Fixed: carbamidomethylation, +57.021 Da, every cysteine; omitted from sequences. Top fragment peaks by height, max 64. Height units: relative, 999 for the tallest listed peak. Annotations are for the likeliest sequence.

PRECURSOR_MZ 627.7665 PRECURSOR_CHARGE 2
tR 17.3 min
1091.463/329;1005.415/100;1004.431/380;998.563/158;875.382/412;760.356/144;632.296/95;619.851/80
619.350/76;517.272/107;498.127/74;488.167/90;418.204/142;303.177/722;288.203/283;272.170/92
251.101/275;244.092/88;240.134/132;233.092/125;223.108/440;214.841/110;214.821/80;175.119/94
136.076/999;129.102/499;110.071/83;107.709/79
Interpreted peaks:
m/z 175.119: y1 +R
m/z 303.177: y2 +Q
m/z 418.204: y3 +D
m/z 517.272: y4 +V
m/z 632.296: y5 +D
m/z 760.356: y6 +Q
m/z 875.382: y7 +D
m/z 1004.431: y8 +E
m/z 1091.463: y9 +S
m/z 251.101: b2 +YS
m/z 233.092: b2-H2O
m/z 223.108: a2
m/z 244.092: int(DQ)
m/z 136.076: immonium Y
Candidates: {"YSEDQDVDQR": "99%"}
Formula: C50H75N15O23 | Calculated mass: 1253.5160 Da | Backbone bonds with an ion: 9 of 9 | Neutral mass: 1253.518 Da | Residues the ladder does not order: none

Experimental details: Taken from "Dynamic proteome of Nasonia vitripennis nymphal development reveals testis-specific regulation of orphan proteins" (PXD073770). In terms of species, the sample is from Nasonia vitripennis. Digestion protease: trypsin. Source instrument: Q Exactive HF.